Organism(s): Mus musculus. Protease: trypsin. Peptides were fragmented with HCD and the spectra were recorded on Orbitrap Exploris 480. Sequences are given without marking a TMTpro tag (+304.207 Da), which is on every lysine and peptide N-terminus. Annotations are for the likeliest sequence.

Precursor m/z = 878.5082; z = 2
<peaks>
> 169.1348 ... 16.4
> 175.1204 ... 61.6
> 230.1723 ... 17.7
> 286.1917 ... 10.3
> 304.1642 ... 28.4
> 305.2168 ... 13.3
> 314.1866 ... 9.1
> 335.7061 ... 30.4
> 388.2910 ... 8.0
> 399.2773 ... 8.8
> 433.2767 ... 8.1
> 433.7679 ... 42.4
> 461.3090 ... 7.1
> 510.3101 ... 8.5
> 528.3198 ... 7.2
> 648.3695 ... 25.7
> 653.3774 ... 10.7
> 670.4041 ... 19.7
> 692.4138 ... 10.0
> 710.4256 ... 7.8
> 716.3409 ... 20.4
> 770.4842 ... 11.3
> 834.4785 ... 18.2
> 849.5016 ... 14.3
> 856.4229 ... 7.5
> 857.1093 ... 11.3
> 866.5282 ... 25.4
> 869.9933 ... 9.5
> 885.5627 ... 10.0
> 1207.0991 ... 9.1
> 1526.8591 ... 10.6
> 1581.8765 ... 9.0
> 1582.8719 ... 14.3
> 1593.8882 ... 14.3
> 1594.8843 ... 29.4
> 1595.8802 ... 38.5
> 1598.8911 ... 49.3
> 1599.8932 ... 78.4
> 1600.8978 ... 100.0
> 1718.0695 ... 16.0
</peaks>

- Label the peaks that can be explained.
  y1 (175.1204); y2 (304.1642); y5 (716.3409); y7^2 (648.3695); b2 (461.3090); prec-NH3^2 (869.9933); intact tag (305.2168)

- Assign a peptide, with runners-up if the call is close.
  GVFKPWEER (prob. 90%)

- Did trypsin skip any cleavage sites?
  No site was missed.